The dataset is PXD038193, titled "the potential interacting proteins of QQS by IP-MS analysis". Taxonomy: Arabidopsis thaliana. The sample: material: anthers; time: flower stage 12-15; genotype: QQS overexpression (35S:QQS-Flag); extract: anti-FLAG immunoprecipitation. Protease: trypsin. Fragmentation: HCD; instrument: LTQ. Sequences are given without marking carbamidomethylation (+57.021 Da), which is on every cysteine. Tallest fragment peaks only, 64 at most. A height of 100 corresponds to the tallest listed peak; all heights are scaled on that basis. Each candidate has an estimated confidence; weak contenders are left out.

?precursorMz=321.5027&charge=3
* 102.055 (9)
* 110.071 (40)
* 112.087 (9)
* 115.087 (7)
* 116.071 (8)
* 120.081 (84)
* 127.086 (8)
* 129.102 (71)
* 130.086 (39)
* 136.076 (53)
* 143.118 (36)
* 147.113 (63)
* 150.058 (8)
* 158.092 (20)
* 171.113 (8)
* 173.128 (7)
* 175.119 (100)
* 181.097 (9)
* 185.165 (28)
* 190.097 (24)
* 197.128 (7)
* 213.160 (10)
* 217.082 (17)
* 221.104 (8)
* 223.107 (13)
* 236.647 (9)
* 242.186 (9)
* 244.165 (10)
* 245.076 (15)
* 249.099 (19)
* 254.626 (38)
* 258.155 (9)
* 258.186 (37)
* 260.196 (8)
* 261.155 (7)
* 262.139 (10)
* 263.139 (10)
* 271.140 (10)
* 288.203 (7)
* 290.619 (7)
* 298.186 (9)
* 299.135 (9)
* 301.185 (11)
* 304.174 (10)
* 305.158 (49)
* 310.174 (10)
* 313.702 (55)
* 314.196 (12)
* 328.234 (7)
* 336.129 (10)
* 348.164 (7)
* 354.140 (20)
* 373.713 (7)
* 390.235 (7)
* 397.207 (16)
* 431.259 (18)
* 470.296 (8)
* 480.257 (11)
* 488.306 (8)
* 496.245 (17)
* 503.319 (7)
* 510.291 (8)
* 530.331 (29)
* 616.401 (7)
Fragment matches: 147.11 -> y_1 +K, 310.17 -> y_2 +Y, 397.21 -> y_3 +S, 510.29 -> y_4 +L, 373.71 -> y_6++ +HV, 217.08 -> b_2 +SE, 354.14 -> b_3 +H, 129.10 -> y_1-H2O, 130.09 -> y_1-NH3, 336.13 -> b_3-H2O, 102.06 -> imm E, 110.07 -> imm H, 136.08 -> imm Y
Assignment: SEHVLSYK (very high)
Theoretical neutral mass: 961.4869 Da
Share of listed intensity explained: 29%
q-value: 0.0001
Neutral mass: 961.486 Da
Stretches of unproven order: S1-E2